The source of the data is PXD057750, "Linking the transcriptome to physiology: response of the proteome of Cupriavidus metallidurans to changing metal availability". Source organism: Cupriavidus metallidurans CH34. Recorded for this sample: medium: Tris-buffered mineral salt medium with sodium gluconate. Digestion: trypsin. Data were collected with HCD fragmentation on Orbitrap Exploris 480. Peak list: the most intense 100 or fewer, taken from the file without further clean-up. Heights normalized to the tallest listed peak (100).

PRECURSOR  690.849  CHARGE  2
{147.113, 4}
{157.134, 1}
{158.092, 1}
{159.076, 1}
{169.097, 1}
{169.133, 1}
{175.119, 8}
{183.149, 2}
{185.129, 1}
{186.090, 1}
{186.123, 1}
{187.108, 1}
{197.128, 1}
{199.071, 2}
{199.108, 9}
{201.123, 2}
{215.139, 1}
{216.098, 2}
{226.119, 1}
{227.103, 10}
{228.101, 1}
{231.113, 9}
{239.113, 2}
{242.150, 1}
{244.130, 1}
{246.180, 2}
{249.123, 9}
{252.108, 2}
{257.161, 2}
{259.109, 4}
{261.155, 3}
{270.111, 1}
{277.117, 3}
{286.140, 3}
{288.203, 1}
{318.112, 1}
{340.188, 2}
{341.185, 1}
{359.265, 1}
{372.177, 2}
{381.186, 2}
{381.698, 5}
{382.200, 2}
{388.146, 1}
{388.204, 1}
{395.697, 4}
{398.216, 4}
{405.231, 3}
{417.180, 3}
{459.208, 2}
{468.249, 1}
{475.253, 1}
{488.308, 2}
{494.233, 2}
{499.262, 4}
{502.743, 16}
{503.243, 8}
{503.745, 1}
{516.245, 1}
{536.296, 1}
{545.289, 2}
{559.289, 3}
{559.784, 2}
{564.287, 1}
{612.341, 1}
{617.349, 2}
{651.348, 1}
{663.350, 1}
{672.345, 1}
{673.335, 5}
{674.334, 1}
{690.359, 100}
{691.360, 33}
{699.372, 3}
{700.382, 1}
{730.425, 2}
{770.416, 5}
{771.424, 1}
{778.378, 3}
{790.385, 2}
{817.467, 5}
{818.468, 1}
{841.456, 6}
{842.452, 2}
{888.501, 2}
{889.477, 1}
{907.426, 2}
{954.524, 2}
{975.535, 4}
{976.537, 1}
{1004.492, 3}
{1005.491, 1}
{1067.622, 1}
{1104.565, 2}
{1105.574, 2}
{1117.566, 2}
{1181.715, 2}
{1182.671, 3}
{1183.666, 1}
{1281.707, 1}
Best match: EFESASLEEIVK - 0.99
Modifications: none
Calculated mass: 1379.6820 Da
Explained intensity: 11%
Order taken from the database: E1-F2, S6-L7
Identified fragments: 147.113: y(1) | 246.180: y(2) | 249.123: a(2) | 259.109: b(2)-H2O | 277.117: b(2) | 359.265: y(3) | 388.146: b(3)-H2O | 488.308: y(4) | 617.349: y(5) | 817.467: y(7) | 818.468: y(7) M+1 | 888.501: y(8) | 975.535: y(9) | 976.537: y(9) M+1